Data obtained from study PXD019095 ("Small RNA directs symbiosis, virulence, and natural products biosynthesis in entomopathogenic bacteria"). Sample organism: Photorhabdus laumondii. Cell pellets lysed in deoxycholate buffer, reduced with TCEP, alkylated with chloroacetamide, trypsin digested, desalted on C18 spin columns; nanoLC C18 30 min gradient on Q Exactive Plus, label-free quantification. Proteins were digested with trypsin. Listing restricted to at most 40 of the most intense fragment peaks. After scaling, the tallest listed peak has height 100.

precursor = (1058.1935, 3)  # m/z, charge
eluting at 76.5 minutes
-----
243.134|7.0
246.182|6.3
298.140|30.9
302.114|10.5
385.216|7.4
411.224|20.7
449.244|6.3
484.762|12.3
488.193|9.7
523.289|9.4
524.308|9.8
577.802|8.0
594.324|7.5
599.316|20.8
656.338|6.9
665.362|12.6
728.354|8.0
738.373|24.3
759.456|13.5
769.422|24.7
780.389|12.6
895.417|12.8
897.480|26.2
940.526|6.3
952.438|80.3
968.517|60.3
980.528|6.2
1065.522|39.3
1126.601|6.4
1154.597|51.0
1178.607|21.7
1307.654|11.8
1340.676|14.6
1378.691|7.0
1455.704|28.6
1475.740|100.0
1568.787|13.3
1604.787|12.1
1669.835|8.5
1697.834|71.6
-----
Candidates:
1) RVEVDGIQAWWDLEPAELLGDDAANYVK: 0.99
Modifications: none
Error: +2.3 ppm
Matched intensity: 98%
Protein match: Isoleucine--tRNA ligase (ileS, Q7N8X2)
Species: Photorhabdus laumondii
Observed mass: 3171.559 Da
Assignments: y14 (1475.740) | y9 (952.438) | b14 (1697.834) | b9 (968.517) | b10 (1154.597) | y10 (1065.522) | int EPA (298.140) | b12 (1455.704) | b8 (897.480) | b7 (769.422) | y14++ (738.373) | y11 (1178.607) | b5 (599.316) | int LEPA (411.224) | b11 (1340.676) | b13 (1568.787) | y8 (895.417) | y7 (780.389) | y6 (665.362) | b9++ (484.762) | y15 (1604.787) | y12 (1307.654) | int WD (302.114) | int PAELL (524.308) | int WWD (488.193) | y4 (523.289) | a14 (1669.835) | b12++ (728.354) | b10++ (577.802) | y5 (594.324) | b3 (385.216) | y13 (1378.691) | int LE (243.134) | b6 (656.338) | a10 (1126.601) | b8++ (449.244) | y2 (246.182) | a9 (940.526)